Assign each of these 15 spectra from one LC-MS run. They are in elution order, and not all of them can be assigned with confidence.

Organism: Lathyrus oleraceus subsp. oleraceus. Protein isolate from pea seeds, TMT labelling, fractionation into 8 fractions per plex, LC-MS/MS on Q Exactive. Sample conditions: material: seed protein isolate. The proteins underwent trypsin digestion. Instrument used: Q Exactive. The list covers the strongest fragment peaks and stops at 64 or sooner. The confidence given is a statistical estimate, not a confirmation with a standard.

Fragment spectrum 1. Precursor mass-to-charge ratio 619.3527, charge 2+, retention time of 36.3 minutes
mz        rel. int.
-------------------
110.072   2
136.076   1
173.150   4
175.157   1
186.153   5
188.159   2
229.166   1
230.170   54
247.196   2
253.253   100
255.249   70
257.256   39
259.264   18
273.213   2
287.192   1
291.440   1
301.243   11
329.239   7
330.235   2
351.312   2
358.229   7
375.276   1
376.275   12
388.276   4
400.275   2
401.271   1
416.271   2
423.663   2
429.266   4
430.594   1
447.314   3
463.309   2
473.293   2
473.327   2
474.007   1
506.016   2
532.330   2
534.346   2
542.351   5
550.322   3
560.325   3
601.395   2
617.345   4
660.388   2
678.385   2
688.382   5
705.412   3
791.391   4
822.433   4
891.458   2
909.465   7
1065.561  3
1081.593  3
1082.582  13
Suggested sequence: [+229.1629]-VSGSGACAK[+229.1629], probability 0.90
Marked peaks: 230.170 is cleaved tag; 301.243 is a1; 329.239 is b1; 376.275 is y1; 388.276 is a2; 416.271 is b2; 447.314 is y2; 473.293 is b3; 532.330 is a4; 550.322 is y3; 560.325 is b4; 617.345 is b5; 660.388 is a6; 678.385 is y5; 688.382 is b6; 791.391 is b7; 822.433 is y7; 891.458 is y8-H2O; 909.465 is y8

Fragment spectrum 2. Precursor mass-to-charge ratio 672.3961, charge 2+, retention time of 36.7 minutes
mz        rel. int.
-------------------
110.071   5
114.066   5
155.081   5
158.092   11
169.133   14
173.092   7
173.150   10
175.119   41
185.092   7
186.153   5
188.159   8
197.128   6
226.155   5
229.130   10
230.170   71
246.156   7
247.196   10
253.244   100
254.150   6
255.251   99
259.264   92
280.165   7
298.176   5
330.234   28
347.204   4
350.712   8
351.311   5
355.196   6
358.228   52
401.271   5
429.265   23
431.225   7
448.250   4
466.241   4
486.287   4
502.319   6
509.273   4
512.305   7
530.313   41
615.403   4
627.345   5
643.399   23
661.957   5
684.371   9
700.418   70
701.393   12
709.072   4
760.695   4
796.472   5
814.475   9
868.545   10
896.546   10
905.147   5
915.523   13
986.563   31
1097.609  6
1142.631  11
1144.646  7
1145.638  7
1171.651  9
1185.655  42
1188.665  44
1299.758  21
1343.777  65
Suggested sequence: [TMT6plex]-QATLGPVTTAR, probability 0.99
Marked peaks: 158.092 is y1-NH3; 175.119 is y1; 229.130 is y2-NH3; 230.170 is cleaved tag; 246.156 is y2; 254.150 is internal-GPV; 280.165 is internal-PVT-H2O; 298.176 is internal-PVT; 330.234 is a1; 347.204 is y3; 355.196 is internal-GPVT; 358.228 is b1; 401.271 is a2; 429.265 is b2; 431.225 is y4-NH3; 448.250 is y4; 502.319 is a3; 512.305 is b3-H2O; 530.313 is b3; 615.403 is a4; 627.345 is y6-NH3; 643.399 is b4; 684.371 is y7-NH3; 700.418 is b5; 701.393 is y7; 796.472 is y8-H2O; 814.475 is y8; 868.545 is a7; 896.546 is b7; 915.523 is y9; 986.563 is y10; 1343.777 is precursor

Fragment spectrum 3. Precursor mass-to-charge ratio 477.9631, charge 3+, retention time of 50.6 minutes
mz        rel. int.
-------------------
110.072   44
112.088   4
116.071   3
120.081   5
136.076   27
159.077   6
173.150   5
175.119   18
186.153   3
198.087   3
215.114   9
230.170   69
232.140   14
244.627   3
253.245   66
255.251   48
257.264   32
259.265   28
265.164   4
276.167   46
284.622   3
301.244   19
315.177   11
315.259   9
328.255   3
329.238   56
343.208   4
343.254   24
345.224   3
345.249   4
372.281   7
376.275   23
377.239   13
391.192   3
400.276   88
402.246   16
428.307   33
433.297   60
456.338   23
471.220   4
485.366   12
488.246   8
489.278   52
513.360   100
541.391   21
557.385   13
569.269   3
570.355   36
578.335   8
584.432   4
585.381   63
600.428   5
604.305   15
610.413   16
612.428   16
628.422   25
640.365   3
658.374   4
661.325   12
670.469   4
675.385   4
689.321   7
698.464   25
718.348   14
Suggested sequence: [TMT6plex]-LLELYHGK[TMT6plex] picked at isotope +1, probability 0.99
Marked peaks: 110.072 is imm(H); 136.076 is imm(Y); 230.170 is cleaved tag; 315.259 is a1; 343.254 is b1; 376.275 is y1; 433.297 is y2; 456.338 is b2; 557.385 is a3; 570.355 is y3; 585.381 is b3; 670.469 is a4; 698.464 is b4

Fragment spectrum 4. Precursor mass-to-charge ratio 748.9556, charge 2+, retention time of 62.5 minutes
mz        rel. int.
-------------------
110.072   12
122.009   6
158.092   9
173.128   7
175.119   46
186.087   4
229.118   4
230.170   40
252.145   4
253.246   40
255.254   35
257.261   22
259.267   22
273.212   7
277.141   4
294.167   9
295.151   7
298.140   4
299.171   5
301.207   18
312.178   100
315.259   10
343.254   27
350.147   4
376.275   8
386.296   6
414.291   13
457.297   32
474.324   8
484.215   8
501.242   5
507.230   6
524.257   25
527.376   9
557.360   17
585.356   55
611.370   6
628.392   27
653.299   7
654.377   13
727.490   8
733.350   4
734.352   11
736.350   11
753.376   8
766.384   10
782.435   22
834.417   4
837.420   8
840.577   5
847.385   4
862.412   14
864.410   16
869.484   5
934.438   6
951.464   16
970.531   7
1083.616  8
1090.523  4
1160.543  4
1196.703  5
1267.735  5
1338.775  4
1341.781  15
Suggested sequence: [TMT6plex]-AILTVLRPNDR, probability 0.75
Marked peaks: 158.092 is y1-NH3; 175.119 is y1; 230.170 is cleaved tag; 273.212 is a1; 301.207 is b1; 386.296 is a2; 414.291 is b2; 484.215 is y4-NH3; 501.242 is y4; 527.376 is b3; 727.490 is b5; 840.577 is b6; 869.484 is y7; 970.531 is y8; 1083.616 is y9; 1196.703 is y10

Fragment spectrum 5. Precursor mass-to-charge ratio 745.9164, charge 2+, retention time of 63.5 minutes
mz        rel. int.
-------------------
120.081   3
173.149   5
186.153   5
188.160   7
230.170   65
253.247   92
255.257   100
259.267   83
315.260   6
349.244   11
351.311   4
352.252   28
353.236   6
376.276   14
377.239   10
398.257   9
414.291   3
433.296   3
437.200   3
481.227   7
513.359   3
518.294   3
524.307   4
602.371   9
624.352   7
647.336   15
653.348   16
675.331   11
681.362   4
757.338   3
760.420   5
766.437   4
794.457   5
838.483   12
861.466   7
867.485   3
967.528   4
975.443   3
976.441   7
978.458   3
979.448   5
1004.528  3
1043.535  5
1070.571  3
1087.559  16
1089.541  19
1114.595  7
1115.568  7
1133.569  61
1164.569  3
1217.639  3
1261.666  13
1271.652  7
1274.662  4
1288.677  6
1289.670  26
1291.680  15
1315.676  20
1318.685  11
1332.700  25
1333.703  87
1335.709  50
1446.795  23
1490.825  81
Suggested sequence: [TMT6plex]-FFELTPEK[TMT6plex] with a sodium ion in place of a proton (+21.982 Da); the site is not settled, probability 0.20; or [TMT6plex]-FFEITPEK[TMT6plex] plus a sodium ion in place of a proton (+21.982 Da), site not determined, probability 0.20
Leucine and isoleucine cannot be told apart here.
Marked peaks (best match): 120.081 is imm(F); 230.170 is cleaved tag; 349.244 is a1; 376.276 is y1; 377.239 is b1; 524.307 is b2; 624.352 is y3; 653.348 is b3; 766.437 is b4; 838.483 is y5; 867.485 is b5; 967.528 is y6; 1087.559 is a7; 1114.595 is y7; 1115.568 is b7; 1490.825 is precursor

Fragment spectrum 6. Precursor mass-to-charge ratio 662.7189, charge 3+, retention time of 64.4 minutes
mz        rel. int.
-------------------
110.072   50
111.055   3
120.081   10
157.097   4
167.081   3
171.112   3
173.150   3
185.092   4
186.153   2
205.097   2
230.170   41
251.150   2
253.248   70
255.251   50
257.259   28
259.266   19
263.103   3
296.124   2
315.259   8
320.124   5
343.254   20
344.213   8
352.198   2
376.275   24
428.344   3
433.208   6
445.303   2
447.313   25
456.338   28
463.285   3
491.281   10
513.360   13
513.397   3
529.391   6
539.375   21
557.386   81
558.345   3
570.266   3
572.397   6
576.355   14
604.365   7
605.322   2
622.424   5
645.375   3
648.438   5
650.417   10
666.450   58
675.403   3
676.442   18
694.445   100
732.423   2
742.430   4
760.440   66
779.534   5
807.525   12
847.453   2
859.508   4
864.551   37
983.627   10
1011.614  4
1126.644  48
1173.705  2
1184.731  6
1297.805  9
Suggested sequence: [TMT6plex]-LLTHLGFDVPSEAK[TMT6plex] picked at isotope +1, probability 0.99
Marked peaks: 110.072 is imm(H); 120.081 is imm(F); 157.097 is internal-PS-CO; 167.081 is internal-PS-H2O; 171.112 is internal-LG; 185.092 is internal-PS; 205.097 is internal-GF; 230.170 is cleaved tag; 251.150 is internal-HL; 263.103 is internal-FD; 315.259 is a1; 320.124 is internal-GFD; 343.254 is b1; 352.198 is internal-LTH; 376.275 is y1; 428.344 is a2; 433.208 is internal-LGFD; 447.313 is y2; 456.338 is b2; 529.391 is a3; 539.375 is b3-H2O; 557.386 is b3; 558.345 is y3-H2O; 576.355 is y3; 645.375 is y4-H2O; 666.450 is a4; 694.445 is b4; 742.430 is y5-H2O; 760.440 is y5; 779.534 is a5; 807.525 is b5; 859.508 is y6; 864.551 is b6; 983.627 is a7; 1011.614 is b7; 1126.644 is b8

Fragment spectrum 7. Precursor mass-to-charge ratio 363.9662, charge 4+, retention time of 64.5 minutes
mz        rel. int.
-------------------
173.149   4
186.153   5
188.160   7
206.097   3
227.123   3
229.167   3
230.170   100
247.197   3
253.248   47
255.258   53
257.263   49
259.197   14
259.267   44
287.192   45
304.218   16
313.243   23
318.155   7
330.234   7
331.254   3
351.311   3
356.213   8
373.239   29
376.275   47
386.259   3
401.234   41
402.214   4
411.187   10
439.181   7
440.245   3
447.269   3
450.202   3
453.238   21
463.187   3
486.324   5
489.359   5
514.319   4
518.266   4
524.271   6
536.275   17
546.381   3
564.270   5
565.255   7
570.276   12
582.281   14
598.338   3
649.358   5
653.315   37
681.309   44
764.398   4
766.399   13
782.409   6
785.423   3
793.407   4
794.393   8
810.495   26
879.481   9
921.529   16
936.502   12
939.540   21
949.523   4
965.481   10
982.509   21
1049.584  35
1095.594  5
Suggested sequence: [TMT6plex]-GNLELLGLK[TMT6plex] with a calcium ion in place of two protons (+37.947 Da); the site is not settled, probability 0.90
Marked peaks: 230.170 is cleaved tag; 259.197 is a1; 287.192 is b1; 330.234 is y4^2+; 373.239 is a2; 376.275 is y1; 401.234 is b2; 486.324 is a3; 489.359 is y2; 514.319 is b3; 546.381 is y3; 653.315 is a4; 681.309 is b4; 766.399 is a5; 794.393 is b5; 921.529 is y6-H2O; 939.540 is y6

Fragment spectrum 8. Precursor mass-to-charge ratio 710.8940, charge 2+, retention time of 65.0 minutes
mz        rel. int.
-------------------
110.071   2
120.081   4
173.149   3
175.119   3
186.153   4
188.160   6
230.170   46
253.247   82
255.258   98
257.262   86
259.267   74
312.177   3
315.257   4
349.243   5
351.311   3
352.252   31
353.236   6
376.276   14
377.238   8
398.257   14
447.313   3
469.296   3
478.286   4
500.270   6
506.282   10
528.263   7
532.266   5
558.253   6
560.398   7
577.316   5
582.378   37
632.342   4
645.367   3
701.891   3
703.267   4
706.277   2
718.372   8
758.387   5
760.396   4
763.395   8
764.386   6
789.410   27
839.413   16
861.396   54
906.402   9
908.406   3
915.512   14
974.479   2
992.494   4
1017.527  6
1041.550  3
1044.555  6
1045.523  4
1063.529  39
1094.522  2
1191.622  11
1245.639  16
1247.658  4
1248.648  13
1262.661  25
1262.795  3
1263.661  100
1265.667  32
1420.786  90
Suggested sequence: [TMT6plex]-FEAFDLAK[TMT6plex] + a sodium ion in place of a proton (+21.982 Da) (site open), probability 0.40
Marked peaks: 120.081 is imm(F); 230.170 is cleaved tag; 349.243 is a1; 376.276 is y1; 377.238 is b1; 447.313 is y2; 478.286 is a2; 506.282 is b2; 560.398 is y3; 577.316 is b3; 701.891 is precursor-H2O^2+; 861.396 is b5; 915.512 is y6; 974.479 is b6; 1017.527 is a7; 1044.555 is y7; 1045.523 is b7; 1420.786 is precursor

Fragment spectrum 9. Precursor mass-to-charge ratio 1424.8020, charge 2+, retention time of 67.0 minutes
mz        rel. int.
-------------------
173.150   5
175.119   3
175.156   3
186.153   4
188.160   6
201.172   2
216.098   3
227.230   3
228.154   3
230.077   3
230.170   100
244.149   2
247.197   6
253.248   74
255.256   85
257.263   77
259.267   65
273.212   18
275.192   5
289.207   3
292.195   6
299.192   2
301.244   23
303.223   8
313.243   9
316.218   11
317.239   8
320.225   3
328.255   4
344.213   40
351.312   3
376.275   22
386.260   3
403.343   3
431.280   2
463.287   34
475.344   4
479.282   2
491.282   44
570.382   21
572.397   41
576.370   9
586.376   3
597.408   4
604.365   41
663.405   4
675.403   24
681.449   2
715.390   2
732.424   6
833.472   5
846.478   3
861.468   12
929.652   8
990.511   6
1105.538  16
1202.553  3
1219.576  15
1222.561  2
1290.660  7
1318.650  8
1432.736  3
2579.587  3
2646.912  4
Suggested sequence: [TMT6plex]-NFLAGEEDNVISQIQK[TMT6plex]Q[Deamidated]VK[TMT6plex], probability 0.30; or [TMT6plex]-NFLAGEEDNVISQ[Deamidated]IQK[TMT6plex]QVK[TMT6plex], probability 0.25; or [TMT6plex]-NFLAGEEDNVISQIQ[Deamidated]K[TMT6plex]QVK[TMT6plex], probability 0.20; or [TMT6plex]-NFLAGEEDNVISQIQK[TMT6plex]QVK[TMT6plex] picked at isotope +1, probability 0.10
A deamidated peptide is hard to tell from a heavier isotope of the unmodified one.
Marked peaks (best match): 230.170 is cleaved tag; 316.218 is a1; 344.213 is b1; 376.275 is y1; 463.287 is a2; 475.344 is y2; 491.282 is b2; 576.370 is a3; 586.376 is y3-H2O; 604.365 is b3; 675.403 is b4; 732.424 is b5; 833.472 is a6; 861.468 is b6; 990.511 is b7; 1105.538 is b8; 1202.553 is b9-NH3; 1219.576 is b9; 1290.660 is a10; 1318.650 is b10

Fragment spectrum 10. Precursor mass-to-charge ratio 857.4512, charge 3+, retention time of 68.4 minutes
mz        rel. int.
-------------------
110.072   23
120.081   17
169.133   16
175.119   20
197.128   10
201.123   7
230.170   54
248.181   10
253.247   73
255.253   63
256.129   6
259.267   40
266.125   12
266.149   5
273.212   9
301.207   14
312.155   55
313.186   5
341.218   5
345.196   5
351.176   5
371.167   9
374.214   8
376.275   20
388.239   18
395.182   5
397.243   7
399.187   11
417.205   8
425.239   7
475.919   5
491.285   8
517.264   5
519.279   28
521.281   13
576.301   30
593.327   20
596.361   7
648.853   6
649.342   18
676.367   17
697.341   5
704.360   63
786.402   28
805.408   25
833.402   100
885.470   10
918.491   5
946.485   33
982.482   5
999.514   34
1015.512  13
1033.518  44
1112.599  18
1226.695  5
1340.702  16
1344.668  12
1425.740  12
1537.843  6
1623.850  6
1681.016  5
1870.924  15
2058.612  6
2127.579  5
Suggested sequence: [TMT6plex]-ASMGQELSPVDLINVHQFAQR picked at isotope +1, probability 0.99
Marked peaks: 110.072 is imm(H); 120.081 is imm(F); 169.133 is internal-PV-CO; 175.119 is y1; 197.128 is internal-PV; 201.123 is internal-LS; 230.170 is cleaved tag; 266.125 is internal-HQ; 273.212 is a1; 301.207 is b1; 312.155 is internal-PVD; 341.218 is internal-LIN; 351.176 is internal-NVH; 374.214 is y3; 388.239 is b2; 397.243 is internal-LSPV; 399.187 is internal-SPVD; 425.239 is internal-PVDL; 491.285 is a3; 519.279 is b3; 521.281 is y4; 576.301 is b4; 649.342 is y5; 676.367 is a5; 704.360 is b5; 786.402 is y6; 805.408 is a6; 833.402 is b6; 885.470 is y7; 918.491 is a7; 946.485 is b7; 982.482 is y8-NH3; 999.514 is y8; 1015.512 is b8-H2O; 1033.518 is b8; 1112.599 is y9; 1340.702 is y11; 1344.668 is b11; 1623.850 is y14

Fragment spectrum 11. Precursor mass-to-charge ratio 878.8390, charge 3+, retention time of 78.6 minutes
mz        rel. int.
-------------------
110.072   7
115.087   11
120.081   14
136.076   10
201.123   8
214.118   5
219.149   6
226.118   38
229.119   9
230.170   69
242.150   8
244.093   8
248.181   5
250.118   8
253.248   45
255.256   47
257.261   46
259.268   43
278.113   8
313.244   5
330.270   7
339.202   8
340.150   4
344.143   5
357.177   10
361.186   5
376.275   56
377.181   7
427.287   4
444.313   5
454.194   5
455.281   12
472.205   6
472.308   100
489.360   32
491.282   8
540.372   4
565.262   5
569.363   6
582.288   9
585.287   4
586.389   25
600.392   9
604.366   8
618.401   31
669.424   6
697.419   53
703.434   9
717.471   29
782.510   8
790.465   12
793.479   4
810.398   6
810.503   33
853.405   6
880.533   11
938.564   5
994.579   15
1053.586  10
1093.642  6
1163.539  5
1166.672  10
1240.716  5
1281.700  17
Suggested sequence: K[TMT6plex]NPQLQDLDIFVNYVEIK[TMT6plex], probability 0.98
Marked peaks: 120.081 is imm(F); 136.076 is imm(Y); 201.123 is internal-DL-CO; 214.118 is internal-VN; 226.118 is internal-PQ; 229.119 is internal-DL; 230.170 is cleaved tag; 242.150 is internal-QL; 244.093 is internal-QD; 250.118 is internal-NY-CO; 278.113 is internal-NY; 330.270 is a1; 339.202 is internal-PQL; 344.143 is internal-DLD; 357.177 is internal-LQD; 361.186 is internal-FVN; 376.275 is y1; 377.181 is internal-VNY; 444.313 is a2; 455.281 is b2-NH3; 472.205 is internal-QDLD; 472.308 is b2; 489.360 is y2; 569.363 is b3; 582.288 is internal-PQLQD; 600.392 is y3-H2O; 618.401 is y3; 669.424 is a4; 697.419 is b4; 717.471 is y4; 782.510 is a5; 793.479 is b5-NH3; 810.503 is b5; 880.533 is y5; 938.564 is b6; 994.579 is y6; 1053.586 is b7; 1093.642 is y7; 1166.672 is b8; 1240.716 is y8; 1281.700 is b9

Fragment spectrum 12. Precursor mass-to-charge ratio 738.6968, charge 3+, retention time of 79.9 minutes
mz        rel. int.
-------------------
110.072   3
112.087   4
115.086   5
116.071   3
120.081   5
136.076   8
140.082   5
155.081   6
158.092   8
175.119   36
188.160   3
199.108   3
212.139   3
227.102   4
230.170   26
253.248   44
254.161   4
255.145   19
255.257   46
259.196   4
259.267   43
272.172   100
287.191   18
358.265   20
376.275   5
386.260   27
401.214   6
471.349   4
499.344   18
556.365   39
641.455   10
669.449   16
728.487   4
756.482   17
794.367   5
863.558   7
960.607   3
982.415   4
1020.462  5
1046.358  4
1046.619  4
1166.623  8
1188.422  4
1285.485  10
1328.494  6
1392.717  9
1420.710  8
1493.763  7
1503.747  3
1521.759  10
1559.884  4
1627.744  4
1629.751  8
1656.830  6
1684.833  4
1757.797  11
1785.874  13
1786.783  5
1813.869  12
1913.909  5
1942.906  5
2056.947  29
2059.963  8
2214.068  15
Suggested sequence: [TMT6plex]-GVLGLSLPGC[Methylthio]PETYEEPR and a sodium ion in place of a proton (+21.982 Da), position not fixed by the fragments, probability 0.40
Marked peaks: 112.087 is imm(R-NH3); 136.076 is imm(Y); 155.081 is internal-PG; 158.092 is y1-NH3; 175.119 is y1; 199.108 is internal-EP-CO; 227.102 is internal-EP; 230.170 is cleaved tag; 254.161 is y2-H2O; 255.145 is y2-NH3; 259.196 is a1; 272.172 is y2; 287.191 is b1; 358.265 is a2; 386.260 is b2; 401.214 is y3; 471.349 is a3; 499.344 is b3; 556.365 is b4; 641.455 is a5; 669.449 is b5; 728.487 is a6; 756.482 is b6; 794.367 is y6; 1328.494 is y11-NH3; 1392.717 is a12; 1420.710 is b12; 1493.763 is a13; 1503.747 is b13-H2O; 1521.759 is b13; 1656.830 is a14; 1684.833 is b14; 1785.874 is a15; 1813.869 is b15; 1942.906 is b16; 2214.068 is precursor

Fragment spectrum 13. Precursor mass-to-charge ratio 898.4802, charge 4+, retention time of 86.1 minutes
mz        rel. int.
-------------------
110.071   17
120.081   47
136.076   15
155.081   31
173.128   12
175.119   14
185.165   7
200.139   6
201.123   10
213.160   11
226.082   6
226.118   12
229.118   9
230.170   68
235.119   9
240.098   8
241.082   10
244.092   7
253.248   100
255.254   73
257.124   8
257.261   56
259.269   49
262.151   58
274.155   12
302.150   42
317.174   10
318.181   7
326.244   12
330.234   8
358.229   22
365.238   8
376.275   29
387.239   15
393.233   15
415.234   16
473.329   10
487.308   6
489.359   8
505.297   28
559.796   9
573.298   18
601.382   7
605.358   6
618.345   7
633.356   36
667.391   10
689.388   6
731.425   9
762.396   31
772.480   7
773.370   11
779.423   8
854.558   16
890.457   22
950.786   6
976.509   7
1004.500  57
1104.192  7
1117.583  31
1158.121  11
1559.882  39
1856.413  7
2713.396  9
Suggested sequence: [TMT6plex]-QFQEQNLPGFLVSLSGELANEEK[TMT6plex]PVDSR picked at isotope +1, probability 0.85
Marked peaks: 120.081 is imm(F); 175.119 is y1; 230.170 is cleaved tag; 262.151 is y2; 302.150 is internal-PGF; 318.181 is internal-GFL; 330.234 is a1; 358.229 is b1; 415.234 is internal-LPGF; 505.297 is b2; 573.298 is y5; 605.358 is a3; 633.356 is b3; 762.396 is b4; 890.457 is b5; 976.509 is a6; 1004.500 is b6; 1117.583 is b7

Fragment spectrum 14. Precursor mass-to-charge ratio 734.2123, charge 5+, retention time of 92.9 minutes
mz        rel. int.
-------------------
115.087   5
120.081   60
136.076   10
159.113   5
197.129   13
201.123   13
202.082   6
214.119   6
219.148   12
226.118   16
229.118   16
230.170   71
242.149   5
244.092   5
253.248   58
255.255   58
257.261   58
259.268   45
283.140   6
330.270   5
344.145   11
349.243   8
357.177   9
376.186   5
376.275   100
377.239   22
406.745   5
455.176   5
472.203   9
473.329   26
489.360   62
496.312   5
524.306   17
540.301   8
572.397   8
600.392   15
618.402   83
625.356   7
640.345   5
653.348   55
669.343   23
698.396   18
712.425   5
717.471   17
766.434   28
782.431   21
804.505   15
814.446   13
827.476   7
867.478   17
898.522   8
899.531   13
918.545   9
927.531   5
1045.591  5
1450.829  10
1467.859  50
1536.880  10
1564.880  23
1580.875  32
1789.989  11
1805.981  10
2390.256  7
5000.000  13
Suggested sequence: [TMT6plex]-FFEITPEK[TMT6plex]NP[Oxidation]QLQDLDIFVNSVEIK[TMT6plex], probability 0.60; or [TMT6plex]-FFEITP[Oxidation]EK[TMT6plex]NPQLQDLDIFVNSVEIK[TMT6plex], probability 0.05
The site of the modification is ambiguous.
Marked peaks (best match): 120.081 is imm(F); 201.123 is internal-DL-CO; 202.082 is internal-NS; 214.119 is internal-VN; 229.118 is internal-DL; 230.170 is cleaved tag; 242.149 is internal-QL; 244.092 is internal-QD; 344.145 is internal-DLD; 349.243 is a1; 357.177 is internal-LQD; 376.186 is internal-DIF; 376.275 is y1; 377.239 is b1; 472.203 is internal-QDLD; 489.360 is y2; 496.312 is a2; 524.306 is b2; 600.392 is y3-H2O; 618.402 is y3; 625.356 is a3; 653.348 is b3; 717.471 is y4; 766.434 is b4; 804.505 is y5; 867.478 is b5; 918.545 is y6; 1450.829 is b8; 1536.880 is a9; 1564.880 is b9; 1805.981 is b11; 2390.256 is b16

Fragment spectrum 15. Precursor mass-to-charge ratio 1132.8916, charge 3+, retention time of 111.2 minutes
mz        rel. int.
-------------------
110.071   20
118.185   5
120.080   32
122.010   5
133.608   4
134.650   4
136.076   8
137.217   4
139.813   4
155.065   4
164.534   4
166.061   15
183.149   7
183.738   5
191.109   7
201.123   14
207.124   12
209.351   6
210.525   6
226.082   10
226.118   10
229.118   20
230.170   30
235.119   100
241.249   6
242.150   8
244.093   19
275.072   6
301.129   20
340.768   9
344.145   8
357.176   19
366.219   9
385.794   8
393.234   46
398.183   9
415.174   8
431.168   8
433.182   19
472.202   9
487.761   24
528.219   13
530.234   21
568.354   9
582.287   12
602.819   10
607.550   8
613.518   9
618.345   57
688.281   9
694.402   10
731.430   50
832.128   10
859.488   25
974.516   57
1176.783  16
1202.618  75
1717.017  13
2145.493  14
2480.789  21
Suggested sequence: [+229.1629]-YPQLQDLDLFVSC[+45.9877]VEINEGALMLPHYN, probability 0.90
Marked peaks: 110.071 is imm(H); 120.080 is imm(F); 136.076 is imm(Y); 201.123 is internal-DL-CO; 207.124 is internal-PH-CO; 226.118 is internal-PQ; 229.118 is internal-DL; 230.170 is cleaved tag; 235.119 is internal-PH; 242.150 is internal-QL; 244.093 is internal-QD; 301.129 is internal-HY; 344.145 is internal-DLD; 357.176 is internal-LQD; 393.234 is b1; 398.183 is internal-PHY; 415.174 is y3-H2O; 433.182 is y3; 472.202 is internal-QDLD; 530.234 is y4; 582.287 is internal-PQLQD; 618.345 is b3; 731.430 is b4; 859.488 is b5; 974.516 is b6; 1202.618 is b8